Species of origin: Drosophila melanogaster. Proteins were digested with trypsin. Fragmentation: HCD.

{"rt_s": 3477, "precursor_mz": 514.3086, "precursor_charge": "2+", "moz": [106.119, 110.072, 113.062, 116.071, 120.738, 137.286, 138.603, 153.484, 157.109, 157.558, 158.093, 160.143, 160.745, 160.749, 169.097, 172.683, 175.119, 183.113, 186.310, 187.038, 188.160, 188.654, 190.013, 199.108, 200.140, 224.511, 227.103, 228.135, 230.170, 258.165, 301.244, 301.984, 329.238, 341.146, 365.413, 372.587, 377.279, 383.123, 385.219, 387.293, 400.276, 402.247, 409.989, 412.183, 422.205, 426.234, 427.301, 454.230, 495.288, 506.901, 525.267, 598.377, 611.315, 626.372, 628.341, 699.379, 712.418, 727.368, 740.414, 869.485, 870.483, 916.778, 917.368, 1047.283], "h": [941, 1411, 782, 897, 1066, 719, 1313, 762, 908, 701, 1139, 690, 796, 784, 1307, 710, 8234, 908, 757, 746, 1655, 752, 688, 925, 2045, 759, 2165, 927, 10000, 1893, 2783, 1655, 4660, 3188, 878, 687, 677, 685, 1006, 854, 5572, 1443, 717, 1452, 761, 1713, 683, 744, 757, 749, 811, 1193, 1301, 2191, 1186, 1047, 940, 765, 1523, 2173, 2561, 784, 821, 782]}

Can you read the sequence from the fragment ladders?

The precursor m/z of 514.3086 at charge 2+ translates to a neutral mass of 1026.603 Da.

y ladder (C-terminus first), start = water + proton (19.018):
y1 175.119: +156.101 = R
y3 402.247: +227.128 = perhaps A + R, or L/I + N, or Q + V (order unknown)
y5 628.341: +226.094 = perhaps E + P (order unknown)
y6 699.379: +71.038 = A
From the end of the y ladder to the whole peptide (MH+): 328.23 = V with the terminal +229.16

Reading from the N-terminal end, the b series starts at a proton (1.007):
b1 329.238: +328.231 = V with the terminal +229.16
b2 400.276: +71.038 = A
b4 626.372: +226.096 = perhaps E + P (order unknown)
b5 740.414: +114.042 = N
MH+ minus water minus the last b ion: 269.19 = perhaps L/I + R (order unknown)

The complement of y 175.119 lies 113.08 from b 740.414: L/I

Sequence with mass gaps: [+229.1629]-VA[226.096]NLR. Any L could be I.

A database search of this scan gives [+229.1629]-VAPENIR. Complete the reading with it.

PE accounts for the 226.096 gap (calc. 226.095).
Calculated mass 1026.602 Da; observed 1026.603 Da.

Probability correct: 0.98
Interpreted peaks: {"cleaved tag": 230.170, "y1": 175.119, "b2": 400.276, "b1": 329.238, "int(PEN)": 341.146, "a1": 301.244, "b4": 626.372, "b5": 740.414, "int(APEN)": 412.183, "y3": 402.247, "y5-NH3": 611.315, "a4": 598.377, "y5": 628.341, "y1-NH3": 158.093, "y6": 699.379, "y3-NH3": 385.219, "a5": 712.418, "y1-H2O": 157.109, "int(PENI)": 454.230}